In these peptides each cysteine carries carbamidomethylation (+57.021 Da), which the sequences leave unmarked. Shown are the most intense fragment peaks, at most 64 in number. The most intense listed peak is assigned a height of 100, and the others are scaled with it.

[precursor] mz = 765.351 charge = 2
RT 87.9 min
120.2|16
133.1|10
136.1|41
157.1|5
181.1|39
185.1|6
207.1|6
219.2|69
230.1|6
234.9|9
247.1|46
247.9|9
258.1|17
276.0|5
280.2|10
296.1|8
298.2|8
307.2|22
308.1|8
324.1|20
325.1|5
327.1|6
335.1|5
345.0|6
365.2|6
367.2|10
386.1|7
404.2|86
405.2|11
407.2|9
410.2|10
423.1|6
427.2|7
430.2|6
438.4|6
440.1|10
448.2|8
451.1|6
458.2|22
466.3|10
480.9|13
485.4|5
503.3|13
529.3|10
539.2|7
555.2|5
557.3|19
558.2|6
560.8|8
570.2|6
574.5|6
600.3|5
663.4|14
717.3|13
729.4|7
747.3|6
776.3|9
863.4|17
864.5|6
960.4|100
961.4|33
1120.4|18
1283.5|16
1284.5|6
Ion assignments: 307.2 y2 +CK | 404.2 y3 +P | 503.3 y4 +V | 663.4 y5 +C | 776.3 y6 +L | 863.4 y7 +S | 960.4 y8 +P | 480.9 y8(2+) | 1120.4 y9 +C | 560.8 y9(2+) | 1283.5 y10 +Y | 247.1 b2 +FV | 410.2 b3 +Y | 570.2 b4 +C | 386.1 y3-H2O | 230.1 b2-NH3 | 219.2 a2 | 136.1 Imm-Y | 405.2 y3 13C | 864.5 y7 13C | 961.4 y8 13C | 1284.5 y10 13C
Proposed peptide: FVYCPSLCVPCK
P(correct): 0.99
Formula: C68H104N16O18S3
Cleavages seen: 9 of 11

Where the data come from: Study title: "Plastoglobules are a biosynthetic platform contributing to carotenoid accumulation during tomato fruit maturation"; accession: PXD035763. The sample material stems from Solanum lycopersicum. Recorded for this sample: strain: Micro-Tom; material: fruit plastoglobules. Enzyme used for proteolysis: trypsin. Tandem mass spectra were obtained on Orbitrap Exploris 480. Fragments were measured at unit resolution, so match them within 0.5 m/z.